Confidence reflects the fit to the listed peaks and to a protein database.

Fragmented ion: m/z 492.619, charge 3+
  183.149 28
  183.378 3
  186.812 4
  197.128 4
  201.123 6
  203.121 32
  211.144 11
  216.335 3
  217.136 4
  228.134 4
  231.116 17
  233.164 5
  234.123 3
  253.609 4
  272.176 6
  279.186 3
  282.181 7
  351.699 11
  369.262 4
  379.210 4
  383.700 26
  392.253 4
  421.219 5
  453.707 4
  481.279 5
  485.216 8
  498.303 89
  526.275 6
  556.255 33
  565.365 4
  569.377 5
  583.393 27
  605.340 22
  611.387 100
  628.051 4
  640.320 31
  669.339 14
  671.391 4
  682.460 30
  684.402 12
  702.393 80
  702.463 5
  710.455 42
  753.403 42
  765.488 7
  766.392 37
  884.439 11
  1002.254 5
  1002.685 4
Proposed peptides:
1) RVIEIVPLAYM[+15.9949]R [almost certain]
Mods: oxidation on M11; Chemical formula: C67H114N18O17S; Theoretical neutral mass: 1474.8330 Da; Matched intensity: 70%; Bonds covered: 7 of 11; Source protein: PhoH-like protein (CT1259, Q8KCZ8); Position in protein: 211-222; Organism: Chlorobaculum tepidum; Precursor neutral mass: 1474.835 Da; Residues the ladder does not order: R1-I3, Y10-R12
Annotation:
485.216	y_3
556.255	y_4
669.339	y_5
766.392	y_6
383.700	y_6(2+)
369.262	b_3
498.303	b_4
611.387	b_5
710.455	b_6
421.219	y_3-CH4SO
605.340	y_5-CH4SO
702.393	y_6-CH4SO
351.699	y_6-CH4SO(2+)
481.279	b_4-NH3
583.393	a_5
682.460	a_6
183.149	int. PL-CO
197.128	int. VP
211.144	int. PL
282.181	int. PLA
Likely also present: VMINFFGR [z=2] - b_2 231.116, y_3 379.210, y_4 526.275, y_5 640.320, y_6 753.403, y_7 884.439

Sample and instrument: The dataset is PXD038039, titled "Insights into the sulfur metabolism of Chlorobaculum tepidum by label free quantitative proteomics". The sample was taken from Chlorobaculum tepidum TLS. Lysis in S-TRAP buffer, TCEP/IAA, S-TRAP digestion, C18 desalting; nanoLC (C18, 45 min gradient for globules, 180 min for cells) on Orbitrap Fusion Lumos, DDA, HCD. Experimental condition: material: whole cell lysate; time: 40 hours post incubation. Protein cleavage by trypsin. Dissociation method: HCD.